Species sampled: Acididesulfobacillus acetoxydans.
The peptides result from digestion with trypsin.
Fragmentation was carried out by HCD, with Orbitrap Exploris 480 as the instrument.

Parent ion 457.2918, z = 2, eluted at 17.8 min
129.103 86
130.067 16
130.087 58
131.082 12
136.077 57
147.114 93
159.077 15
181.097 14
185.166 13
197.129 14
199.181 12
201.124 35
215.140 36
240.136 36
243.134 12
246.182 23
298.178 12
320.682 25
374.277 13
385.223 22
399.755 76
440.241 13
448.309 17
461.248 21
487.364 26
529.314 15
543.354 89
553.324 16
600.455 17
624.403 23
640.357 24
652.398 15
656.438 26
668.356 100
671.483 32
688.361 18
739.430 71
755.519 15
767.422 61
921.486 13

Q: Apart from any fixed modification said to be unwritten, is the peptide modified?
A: Negative.

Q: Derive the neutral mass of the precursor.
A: (m/z − 1.00728) × 2 = 912.569 Da.

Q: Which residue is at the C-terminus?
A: K (lysine).

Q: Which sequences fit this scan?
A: GTVIPTVVK
ID confidence: 0.99
Alternative assignments: none

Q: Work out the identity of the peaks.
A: y(1) at 147.114; y(5) at 543.354; y(1)-H2O at 129.103; y(1)-NH3 at 130.087; y(4)-NH3^2 at 215.140; b(3)-H2O at 240.136; y(6) at 656.438; y(2) at 246.182; b(2) at 159.077; internal-PTV at 298.178; a(2) at 131.082

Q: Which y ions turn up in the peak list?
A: y1, y2, y5 and y6.